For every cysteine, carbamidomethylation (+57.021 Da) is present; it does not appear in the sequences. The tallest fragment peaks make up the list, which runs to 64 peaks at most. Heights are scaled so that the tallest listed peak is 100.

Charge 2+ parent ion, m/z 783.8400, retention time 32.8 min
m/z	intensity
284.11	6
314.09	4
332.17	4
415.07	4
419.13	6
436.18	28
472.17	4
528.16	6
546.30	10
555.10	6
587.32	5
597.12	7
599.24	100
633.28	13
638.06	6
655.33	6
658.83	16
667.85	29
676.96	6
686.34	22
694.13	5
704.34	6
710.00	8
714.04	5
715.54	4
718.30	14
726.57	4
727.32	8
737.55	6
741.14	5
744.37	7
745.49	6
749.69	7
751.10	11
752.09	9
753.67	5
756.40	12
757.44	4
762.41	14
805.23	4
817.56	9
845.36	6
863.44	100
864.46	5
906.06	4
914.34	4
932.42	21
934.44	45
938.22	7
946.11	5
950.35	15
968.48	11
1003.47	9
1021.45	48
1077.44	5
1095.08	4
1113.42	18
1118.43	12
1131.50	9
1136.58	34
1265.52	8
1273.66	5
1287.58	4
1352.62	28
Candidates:
#1 LTSEDSATYYCTR (prob. 99%)
PTMs: only the fixed ones | Formula: C65H99N17O26S | Calculated monoisotopic mass: 1565.6668 Da | Precursor mass error: -0.9 ppm | Matched intensity: 72% | Organism: Rattus norvegicus | Order not shown by the fragments: C11-R13
Fragment assignments: 436.18 -> y3, 599.24 -> y4, 762.41 -> y5, 863.44 -> y6, 934.44 -> y7, 1021.45 -> y8, 1136.58 -> y9, 1265.52 -> y10, 1352.62 -> y11, 676.96 -> y11++, 727.32 -> y12++, 546.30 -> b5, 633.28 -> b6, 704.34 -> b7, 968.48 -> b9, 1131.50 -> b10, 419.13 -> y3-NH3, 744.37 -> y5-H2O, 845.36 -> y6-H2O, 1003.47 -> y8-H2O, 1118.43 -> y9-H2O, 667.85 -> y11-H2O++, 718.30 -> y12-H2O++, 284.11 -> b3-H2O, 686.34 -> b7-H2O, 1113.42 -> b10-H2O, 1273.66 -> b11-H2O, 864.46 -> y6 iso1

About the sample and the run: Enzyme used for proteolysis: trypsin. MS instrument: LTQ Orbitrap Elite. The fragment scans are low resolution (about ±0.5 m/z).